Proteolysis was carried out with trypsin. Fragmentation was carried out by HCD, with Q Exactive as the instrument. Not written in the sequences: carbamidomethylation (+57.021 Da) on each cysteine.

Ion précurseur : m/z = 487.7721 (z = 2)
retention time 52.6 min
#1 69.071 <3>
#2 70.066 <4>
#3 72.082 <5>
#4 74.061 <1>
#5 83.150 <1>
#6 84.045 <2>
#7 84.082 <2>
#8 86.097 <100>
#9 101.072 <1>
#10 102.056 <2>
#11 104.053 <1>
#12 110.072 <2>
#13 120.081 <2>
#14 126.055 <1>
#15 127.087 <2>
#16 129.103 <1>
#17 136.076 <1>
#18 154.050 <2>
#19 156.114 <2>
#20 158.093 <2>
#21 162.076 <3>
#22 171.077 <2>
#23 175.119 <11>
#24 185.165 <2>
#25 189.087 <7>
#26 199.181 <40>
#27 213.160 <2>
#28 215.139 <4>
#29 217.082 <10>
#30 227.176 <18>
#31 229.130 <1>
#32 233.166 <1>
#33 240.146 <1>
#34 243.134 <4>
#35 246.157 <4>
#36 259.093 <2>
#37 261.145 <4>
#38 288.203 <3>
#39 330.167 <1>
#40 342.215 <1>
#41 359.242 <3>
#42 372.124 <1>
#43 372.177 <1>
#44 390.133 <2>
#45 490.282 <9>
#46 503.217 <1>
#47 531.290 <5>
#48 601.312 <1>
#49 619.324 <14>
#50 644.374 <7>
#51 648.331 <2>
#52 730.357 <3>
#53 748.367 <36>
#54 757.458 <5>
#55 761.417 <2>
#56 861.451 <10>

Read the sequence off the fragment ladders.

Converting the precursor at m/z 487.7721 (2+) to neutral mass gives 973.530 Da.

y series, C-terminal end first, starting from the mass of water plus a proton (19.018):
y1 175.119: +156.101 = R
y2 246.157: +71.038 = A
y3 359.242: +113.085 = L/I
y4 490.282: +131.040 = M
y5 619.324: +129.042 = E
y6 748.367: +129.043 = E
y7 861.451: +113.084 = L/I
Subtract the last y ion from the whole peptide (MH+): 113.09 = L/I

We match the spectrum to ILEEMIAR, calculated mass 973.527 Da. The mass differences alone cannot distinguish L from I.

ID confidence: 0.99
Identified fragments:
84.05,imm. E-H2O
86.10,imm. L/I
102.06,imm. E
104.05,imm. M
158.09,y1-NH3
175.12,y1
199.18,a2
215.14,internal LE-CO
227.18,b2
229.13,y2-NH3
243.13,internal LE
246.16,y2
259.09,internal EE
342.22,y3-NH3
359.24,y3
372.12,internal EEM-H2O
372.18,internal LEE
390.13,internal EEM
490.28,y4
503.22,internal LEEM
601.31,y5-H2O
619.32,y5
730.36,y6-H2O
748.37,y6
861.45,y7